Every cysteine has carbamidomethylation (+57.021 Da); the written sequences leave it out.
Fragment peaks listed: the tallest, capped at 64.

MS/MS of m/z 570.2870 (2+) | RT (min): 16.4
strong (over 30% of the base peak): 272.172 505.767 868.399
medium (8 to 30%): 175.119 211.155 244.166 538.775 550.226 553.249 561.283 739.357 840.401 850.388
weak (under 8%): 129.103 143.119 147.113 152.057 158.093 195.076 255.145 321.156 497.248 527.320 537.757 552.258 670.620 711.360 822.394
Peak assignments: 175.119: y1 +R | 272.172: y2 +P | 505.767: y9^2 | 739.357: b7 | 868.399: b8 +E | 158.093: y1-NH3 | 255.145: y2-NH3 | 497.248: y9-NH3^2 | 850.388: b8-H2O | 711.360: a7 | 840.401: a8 | 561.283: parent-H2O^2
ID: EPGMRPAEPR
ID confidence: 0.90
Also possible: n/a
Chemical formula: C47H78N16O15S | Explained intensity: 70% | Precursor neutral mass: 1138.559 Da | Order taken from the database: P2-A7

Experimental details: The sample material stems from Brucella abortus. Sample details: strain: 104-M; material: cells. Proteins were proteolysed with trypsin. Measurements were performed with Q Exactive as the instrument.